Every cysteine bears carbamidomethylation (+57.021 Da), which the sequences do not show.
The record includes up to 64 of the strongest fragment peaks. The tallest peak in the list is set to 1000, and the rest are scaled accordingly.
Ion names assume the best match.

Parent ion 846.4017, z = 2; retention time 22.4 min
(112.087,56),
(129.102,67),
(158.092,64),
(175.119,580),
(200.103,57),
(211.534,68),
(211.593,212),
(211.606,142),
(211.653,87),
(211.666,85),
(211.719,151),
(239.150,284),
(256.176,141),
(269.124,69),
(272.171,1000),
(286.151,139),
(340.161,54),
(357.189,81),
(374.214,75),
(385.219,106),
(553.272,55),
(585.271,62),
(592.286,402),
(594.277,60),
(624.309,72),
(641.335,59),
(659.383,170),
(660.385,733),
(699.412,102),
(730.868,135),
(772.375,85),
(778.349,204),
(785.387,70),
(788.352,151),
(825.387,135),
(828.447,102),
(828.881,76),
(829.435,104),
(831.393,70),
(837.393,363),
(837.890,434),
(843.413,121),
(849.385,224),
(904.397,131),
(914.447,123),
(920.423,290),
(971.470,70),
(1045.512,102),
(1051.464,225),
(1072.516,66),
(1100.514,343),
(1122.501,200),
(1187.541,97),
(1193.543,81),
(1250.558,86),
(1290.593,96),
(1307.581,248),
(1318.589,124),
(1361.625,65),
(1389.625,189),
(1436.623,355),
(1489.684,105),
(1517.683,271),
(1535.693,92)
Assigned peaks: 175.119 = y1+ | 374.214 = y3+ | 592.286 = y5+ | 778.349 = y7+ | 849.385 = y8+ | 920.423 = y9+ | 1051.464 = y10+ | 1122.501 = y11+ | 1193.543 = y12+ | 1250.558 = y13+ | 1307.581 = y14+ | 1436.623 = y15+ | 256.176 = b2+ | 385.219 = b3+ | 641.335 = b7+ | 772.375 = b8+ | 843.413 = b9+ | 914.447 = b10+ | 971.470 = b11+ | 1100.514 = b12+ | 1187.541 = b13+ | 594.277 = b13++ | 1318.589 = b14+ | 1389.625 = b15+ | 1517.683 = b16+ | 158.092 = y1-NH3+ | 286.151 = y2-NH3+ | 357.189 = y3-NH3+ | 788.352 = y16-NH3++ | 239.150 = b2-NH3+ | 553.272 = b6-NH3+ | 624.309 = b7-NH3+ | 585.271 = b13-H2O++ | 1072.516 = a12+ | 1290.593 = a14+ | 1361.625 = a15+ | 1489.684 = a16+ | 837.393 = parent-H2O++ | 837.890 = parent-NH3++ | 200.103 = internal AQ | 112.087 = imm. R-NH3
Interpretation: VREGGAAMAAGESMAQR [99%]
Mass error: +0.5 ppm; Matched intensity: 64%; Backbone bonds with an ion: 15 of 16; Protein match: Oligoribonuclease, mitochondrial (REXO2, Q9Y3B8); Protein positions: 26-42; Species: Homo sapiens; Neutral mass: 1690.789 Da; Specificity: one end was not made by the enzyme

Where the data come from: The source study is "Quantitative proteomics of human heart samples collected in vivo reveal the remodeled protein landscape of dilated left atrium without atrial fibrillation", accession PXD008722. The sample comes from Homo sapiens. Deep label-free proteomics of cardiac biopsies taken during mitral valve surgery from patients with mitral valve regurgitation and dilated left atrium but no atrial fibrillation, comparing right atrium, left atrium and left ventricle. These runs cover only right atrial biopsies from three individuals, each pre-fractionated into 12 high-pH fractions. Recorded for this sample: material: right atrium biopsy; clinical group: mitral valve regurgitation; fraction: 11. enzyme=trypsin. Precursors were fragmented using HCD; instrument: Q Exactive.